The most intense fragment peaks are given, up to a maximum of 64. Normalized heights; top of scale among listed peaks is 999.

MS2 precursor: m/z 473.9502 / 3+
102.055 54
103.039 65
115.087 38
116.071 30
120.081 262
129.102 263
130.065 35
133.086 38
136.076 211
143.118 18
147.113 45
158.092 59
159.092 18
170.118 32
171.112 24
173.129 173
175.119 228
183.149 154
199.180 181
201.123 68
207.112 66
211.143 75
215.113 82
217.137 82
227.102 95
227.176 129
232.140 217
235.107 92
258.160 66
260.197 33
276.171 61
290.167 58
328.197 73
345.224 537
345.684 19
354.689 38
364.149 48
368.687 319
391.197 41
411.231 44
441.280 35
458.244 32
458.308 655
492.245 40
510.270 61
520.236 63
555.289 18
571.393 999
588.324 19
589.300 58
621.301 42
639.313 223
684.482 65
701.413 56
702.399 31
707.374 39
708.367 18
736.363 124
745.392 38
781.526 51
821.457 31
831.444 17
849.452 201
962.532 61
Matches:
- YKAFEPILLLGR 90%
- KYAFEPILLLGR 5%
These differ by one swap of neighbours.
Monoisotopic mass: 1418.8286 Da
Intensity explained: 74%
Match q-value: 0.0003
Order not shown by the fragments: Y1-F4
Peak annotations for the leading candidate:
102.055 54 imm E
103.039 65 ?
115.087 38 ?
116.071 30 ?
120.081 262 imm F
129.102 263 ?
130.065 35 ?
133.086 38 ?
136.076 211 imm Y
143.118 18 LG-28 internal
147.113 45 ?
158.092 59 y1-17
159.092 18 ?
170.118 32 ?
171.112 24 LG internal
173.129 173 ?
175.119 228 y1
183.149 154 PI-28 internal
199.180 181 IL-28 internal
201.123 68 ?
207.112 66 ?
211.143 75 PI internal
215.113 82 y2-17
217.137 82 ?
227.102 95 EP internal
227.176 129 IL internal
232.140 217 y2
235.107 92 ?
258.160 66 ?
260.197 33 ?
276.171 61 ?
290.167 58 ?
328.197 73 y3-17
345.224 537 y3
345.684 19 ?
354.689 38 ?
364.149 48 ?
368.687 319 b6(2+)
391.197 41 ?
411.231 44 ?
441.280 35 y4-17
458.244 32 ?
458.308 655 y4
492.245 40 ?
510.270 61 b4
520.236 63 ?
555.289 18 ?
571.393 999 y5
588.324 19 ?
589.300 58 ?
621.301 42 b5-18
639.313 223 b5
684.482 65 y6
701.413 56 ?
702.399 31 ?
707.374 39 ?
708.367 18 a6
736.363 124 b6
745.392 38 ?
781.526 51 y7
821.457 31 a7
831.444 17 b7-18
849.452 201 b7
962.532 61 b8

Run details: Protein cleavage by trypsin. Instrument of acquisition: Q Exactive HF.